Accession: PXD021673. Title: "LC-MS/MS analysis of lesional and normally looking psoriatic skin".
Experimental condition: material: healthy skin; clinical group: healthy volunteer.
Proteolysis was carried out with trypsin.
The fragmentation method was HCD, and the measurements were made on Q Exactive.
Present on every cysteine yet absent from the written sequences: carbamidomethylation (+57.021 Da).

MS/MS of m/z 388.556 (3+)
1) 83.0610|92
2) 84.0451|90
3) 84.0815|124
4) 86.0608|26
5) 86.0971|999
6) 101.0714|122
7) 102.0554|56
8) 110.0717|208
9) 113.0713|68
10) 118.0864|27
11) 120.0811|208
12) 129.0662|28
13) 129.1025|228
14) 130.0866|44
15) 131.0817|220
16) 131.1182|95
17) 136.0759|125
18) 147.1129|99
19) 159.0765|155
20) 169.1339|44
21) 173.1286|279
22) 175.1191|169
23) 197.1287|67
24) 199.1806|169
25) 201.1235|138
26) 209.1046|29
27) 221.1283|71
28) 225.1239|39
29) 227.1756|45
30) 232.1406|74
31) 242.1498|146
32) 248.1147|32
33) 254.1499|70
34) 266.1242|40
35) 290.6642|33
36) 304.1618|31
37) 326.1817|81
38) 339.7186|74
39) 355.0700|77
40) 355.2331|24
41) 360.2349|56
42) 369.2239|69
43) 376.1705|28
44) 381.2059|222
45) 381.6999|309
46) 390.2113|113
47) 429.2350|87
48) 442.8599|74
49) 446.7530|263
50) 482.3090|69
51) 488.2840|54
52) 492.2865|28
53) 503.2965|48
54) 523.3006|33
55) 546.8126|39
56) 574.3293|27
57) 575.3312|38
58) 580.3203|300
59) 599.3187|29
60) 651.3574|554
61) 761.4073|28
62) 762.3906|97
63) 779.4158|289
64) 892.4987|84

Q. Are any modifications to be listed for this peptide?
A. No.

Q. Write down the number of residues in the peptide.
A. 11 residues in total.

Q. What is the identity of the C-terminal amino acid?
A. Residue: arginine (R).

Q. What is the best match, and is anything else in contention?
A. {"ASLLQAGYKGR": 0.99}

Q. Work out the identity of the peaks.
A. {"y1": 175.12, "y2": 232.14, "y3": 360.23, "y4": 523.30, "y5": 580.32, "y5(2+)": 290.66, "y6": 651.36, "y6(2+)": 326.18, "y7": 779.42, "y7(2+)": 390.21, "y8": 892.50, "y8(2+)": 446.75, "y9(2+)": 503.30, "y10(2+)": 546.81, "b2": 159.08, "y7-NH3": 762.39, "y7-NH3(2+)": 381.70, "b3-H2O": 254.15, "a2": 131.08, "internal AG": 129.07, "internal SL-CO": 173.13, "internal LL-CO": 199.18, "internal SL": 201.12, "internal LL": 227.18, "internal LQ": 242.15, "internal LLQ": 355.23, "immonium Q-NH3": 84.05, "immonium K-NH3": 84.08, "immonium L/I": 86.10, "immonium Q": 101.07, "immonium Y": 136.08}

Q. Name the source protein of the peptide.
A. Prothrombin (F2, P00734), residues 490 to 500.

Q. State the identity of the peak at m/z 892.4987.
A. That's y8 at m/z 892.4987, in other words the last 8 residues (LQAGYKGR), charge 1+.